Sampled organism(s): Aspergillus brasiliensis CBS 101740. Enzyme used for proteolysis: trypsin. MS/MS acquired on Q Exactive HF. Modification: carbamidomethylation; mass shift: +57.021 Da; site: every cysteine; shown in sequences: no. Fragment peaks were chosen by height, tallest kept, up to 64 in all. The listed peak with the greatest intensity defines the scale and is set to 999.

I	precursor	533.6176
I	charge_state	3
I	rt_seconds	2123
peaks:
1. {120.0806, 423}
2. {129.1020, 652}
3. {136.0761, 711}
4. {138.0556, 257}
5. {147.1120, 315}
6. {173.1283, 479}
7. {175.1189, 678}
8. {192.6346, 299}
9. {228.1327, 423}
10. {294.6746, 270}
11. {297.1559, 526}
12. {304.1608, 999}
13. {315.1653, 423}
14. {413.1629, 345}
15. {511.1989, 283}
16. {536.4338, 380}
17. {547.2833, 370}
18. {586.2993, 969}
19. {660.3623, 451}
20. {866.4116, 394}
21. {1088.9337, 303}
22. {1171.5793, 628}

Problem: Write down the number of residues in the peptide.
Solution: Peptide length = 14 residues.

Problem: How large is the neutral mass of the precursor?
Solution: Applying (m/z − 1.00728) × 3 yields 1597.831 Da.

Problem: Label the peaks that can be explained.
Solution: y1 +R = 175.1189, y2 +E = 304.1608, y4 +KD = 547.2833, y5 +I = 660.3623, y10 = 1171.5793, y10^2 = 586.2993, b2 +IN = 228.1327, b3 +S = 315.1653, b3-H2O = 297.1559, internal PEDA = 413.1629

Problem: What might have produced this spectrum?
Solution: INSLPEDAVIKDER, confident

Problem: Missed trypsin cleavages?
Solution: Yes, 1; the enzyme did not cut after K11.